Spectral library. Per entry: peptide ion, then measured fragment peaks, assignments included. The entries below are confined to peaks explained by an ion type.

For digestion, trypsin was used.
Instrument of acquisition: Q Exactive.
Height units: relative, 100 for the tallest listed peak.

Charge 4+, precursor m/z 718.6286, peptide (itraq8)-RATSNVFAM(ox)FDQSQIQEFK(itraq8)
• x=101.071; I=71; annotation=Imm-Q
• x=216.097; I=19; annotation=internal-QS
• x=417.738; I=49; annotation=b5++
• x=451.315; I=95; annotation=y1+
• x=467.273; I=56; annotation=b6++
• x=540.807; I=65; annotation=b7++
• x=576.326; I=100; annotation=b8++
• x=598.382; I=32; annotation=y2+
• x=649.841; I=79; annotation=b9++
• x=727.429; I=32; annotation=y3+
• x=780.888; I=29; annotation=b11++
• x=781.389; I=42; annotation=b11++ isotope
• x=838.456; I=20; annotation=y4-NH3+
• x=855.482; I=13; annotation=y4+
• x=933.539; I=19; annotation=b6+
Match confidence: 99%

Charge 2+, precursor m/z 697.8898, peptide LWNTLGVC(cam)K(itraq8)
• x=133.043; I=6; annotation=Imm-C(cam)
• x=159.092; I=63; annotation=Imm-W
• x=188.103; I=13; annotation=internal-NT-CO
• x=197.128; I=4; annotation=internal-TL-H2O
• x=198.087; I=18; annotation=internal-NT-H2O
• x=215.139; I=5; annotation=internal-TL
• x=216.097; I=33; annotation=internal-NT
• x=272.176; I=72; annotation=a2+
• x=300.170; I=89; annotation=b2+
• x=301.129; I=19; annotation=internal-WN
• x=305.208; I=15; annotation=cleaved tag
• x=311.170; I=16; annotation=internal-NTL-H2O
• x=329.180; I=12; annotation=internal-NTL
• x=384.166; I=18; annotation=internal-WNT-H2O
• x=386.203; I=5; annotation=internal-NTLG
• x=402.176; I=7; annotation=internal-WNT
• x=414.212; I=15; annotation=b3+
• x=451.313; I=48; annotation=y1+
• x=497.248; I=20; annotation=b4-H2O+
• x=611.345; I=77; annotation=y2+
• x=710.407; I=15; annotation=y3+
• x=767.434; I=100; annotation=y4+
• x=880.516; I=20; annotation=y5+
• x=981.553; I=14; annotation=y6+
• x=1095.601; I=15; annotation=y7+
Match confidence: 99%

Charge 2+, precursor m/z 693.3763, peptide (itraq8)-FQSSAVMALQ
• x=101.071; I=7; annotation=Imm-Q
• x=104.053; I=32; annotation=Imm-M
• x=130.050; I=80; annotation=y1-NH3+
• x=147.076; I=100; annotation=y1+
• x=175.089; I=4; annotation=internal-MA-CO
• x=203.085; I=7; annotation=internal-MA
• x=243.134; I=4; annotation=y2-NH3+
• x=260.160; I=35; annotation=y2+
• x=424.282; I=5; annotation=a1+
• x=452.280; I=29; annotation=b1+
• x=580.337; I=14; annotation=b2+
• x=667.369; I=6; annotation=b3+
• x=736.392; I=13; annotation=b4-H2O+
• x=754.394; I=13; annotation=b4+
• x=807.429; I=14; annotation=b5-H2O+
• x=825.437; I=81; annotation=b5+
• x=924.505; I=62; annotation=b6+
• x=1055.549; I=29; annotation=b7+
• x=1126.580; I=15; annotation=b8+
Match confidence: 90%